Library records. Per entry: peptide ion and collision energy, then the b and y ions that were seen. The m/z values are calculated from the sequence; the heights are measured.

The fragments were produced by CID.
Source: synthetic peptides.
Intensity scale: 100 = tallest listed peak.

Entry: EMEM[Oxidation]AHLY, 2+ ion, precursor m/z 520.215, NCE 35
503.26 / 100% = y4
182.08 / 53% = y1
432.22 / 39% = y3
429.68 / 37% = b7(2+)
650.30 / 36% = y5
390.13 / 34% = b3
858.35 / 28% = b7
779.34 / 21% = y6
295.17 / 13% = y2
455.69 / 11% = y7(2+)
373.14 / 6% = b6(2+)
261.09 / 5% = b2
910.38 / 4% = y7
608.21 / 3% = b5
325.65 / 2% = y5(2+)
745.26 / 2% = b6
252.13 / 1% = y4(2+)

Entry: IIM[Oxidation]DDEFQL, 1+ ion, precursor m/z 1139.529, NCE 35
1008.43 / 100% = b8
880.38 / 59% = b7
733.31 / 35% = b6
913.36 / 13% = y7
604.26 / 9% = b5
489.24 / 6% = b4
374.21 / 4% = b3
651.30 / 3% = y5
407.23 / 2% = y3
766.33 / 2% = y6
1026.44 / 2% = y8

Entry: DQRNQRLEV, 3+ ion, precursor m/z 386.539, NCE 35
520.77 / 100% = b8(2+)
521.79 / 55% = y8(2+)
457.76 / 24% = y7(2+)
456.24 / 15% = b7(2+)
400.19 / 9% = b3
118.09 / 5% = y1
321.65 / 4% = b5(2+)
360.21 / 4% = y3
516.31 / 4% = y4
244.09 / 3% = b2
514.24 / 3% = b4
257.62 / 2% = b4(2+)
247.13 / 1% = y2
322.69 / 1% = y5(2+)

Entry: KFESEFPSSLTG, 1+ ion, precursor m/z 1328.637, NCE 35
768.36 / 100% = b6
1039.47 / 50% = b9
708.36 / 35% = y7
1152.56 / 35% = b10
561.29 / 32% = y6
621.29 / 18% = b5
952.44 / 12% = b8
837.40 / 9% = y8
865.41 / 9% = b7
1253.60 / 9% = b11
924.43 / 6% = y9
1200.54 / 6% = y11
405.21 / 3% = b3
492.25 / 3% = b4
1053.47 / 3% = y10

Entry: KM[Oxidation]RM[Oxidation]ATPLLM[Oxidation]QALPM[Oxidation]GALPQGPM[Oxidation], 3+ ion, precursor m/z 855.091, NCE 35
1010.02 / 100% = b18(2+)
767.40 / 47% = b13(2+)
1122.57 / 44% = b20(2+)
545.24 / 33% = y5
1151.08 / 33% = b21(2+)
1030.47 / 19% = y10
953.47 / 9% = b17(2+)
320.13 / 7% = y3
710.86 / 7% = b12(2+)
1143.55 / 7% = y11
263.11 / 4% = y2
658.32 / 4% = y6
481.25 / 3% = b8(2+)
537.79 / 3% = b9(2+)
611.31 / 3% = b10(2+)
751.36 / 3% = b6
889.45 / 3% = b15(2+)
1058.54 / 3% = b19(2+)
1144.57 / 3% = y21(2+)
675.34 / 2% = b11(2+)
815.93 / 2% = b14(2+)
579.27 / 1% = b4
786.38 / 1% = y8

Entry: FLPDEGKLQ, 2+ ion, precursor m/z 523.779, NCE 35
394.20 / 100% = b7(2+)
786.40 / 27% = y7
261.16 / 9% = b2
787.40 / 9% = b7
445.28 / 2% = y4
574.32 / 1% = y5

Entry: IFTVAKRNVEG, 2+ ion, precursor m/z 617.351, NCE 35
487.27 / 100% = y9(2+)
773.43 / 67% = y7
579.84 / 62% = b10(2+)
973.54 / 54% = y9
560.81 / 43% = y10(2+)
574.29 / 42% = y5
702.39 / 37% = y6
872.49 / 26% = y8
515.31 / 24% = b9(2+)
261.16 / 21% = b2
362.21 / 20% = b3
436.75 / 13% = y8(2+)
387.22 / 10% = y7(2+)
465.78 / 9% = b8(2+)
816.51 / 9% = b7
532.31 / 6% = b5
930.55 / 6% = b8
304.15 / 3% = y3
418.19 / 3% = y4
461.28 / 3% = b4
1029.62 / 3% = b9
660.41 / 2% = b6
205.08 / 1% = y2
351.70 / 1% = y6(2+)
408.76 / 1% = b7(2+)
1120.61 / 1% = y10

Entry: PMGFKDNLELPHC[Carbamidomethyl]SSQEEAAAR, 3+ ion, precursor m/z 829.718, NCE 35
671.79 / 100% = y12(2+)
1145.57 / 50% = b10
623.27 / 43% = y11(2+)
1108.47 / 43% = y10
728.34 / 40% = y13(2+)
948.44 / 36% = y9
963.93 / 30% = y17(2+)
1342.58 / 29% = y12
1032.48 / 24% = b9
906.42 / 21% = y16(2+)
1130.03 / 21% = y20(2+)
690.34 / 17% = b12(2+)
770.36 / 15% = b13(2+)
861.41 / 15% = y8
774.37 / 13% = y7
792.86 / 13% = y14(2+)
813.87 / 12% = b14(2+)
1027.98 / 12% = y18(2+)
1050.46 / 12% = b18(2+)
1121.50 / 11% = b20(2+)
573.29 / 10% = b10(2+)
676.31 / 10% = b6
517.27 / 9% = y5
903.44 / 9% = b8
1101.52 / 9% = y19(2+)
1245.53 / 9% = y11
561.29 / 8% = b5
646.32 / 8% = y6
388.23 / 7% = y4
790.36 / 7% = b7
849.40 / 6% = y15(2+)
921.42 / 6% = b16(2+)
1195.55 / 6% = y21(2+)
433.19 / 5% = b4
857.39 / 5% = b15(2+)
985.94 / 5% = b17(2+)
286.12 / 4% = b3
621.81 / 4% = b11(2+)
395.68 / 3% = b7(2+)
516.74 / 3% = b9(2+)
554.74 / 3% = y10(2+)
1085.98 / 3% = b19(2+)
1157.02 / 3% = b21(2+)
1455.66 / 3% = y13
317.19 / 2% = y3
474.72 / 2% = y9(2+)
246.16 / 1% = y2
1379.68 / 1% = b12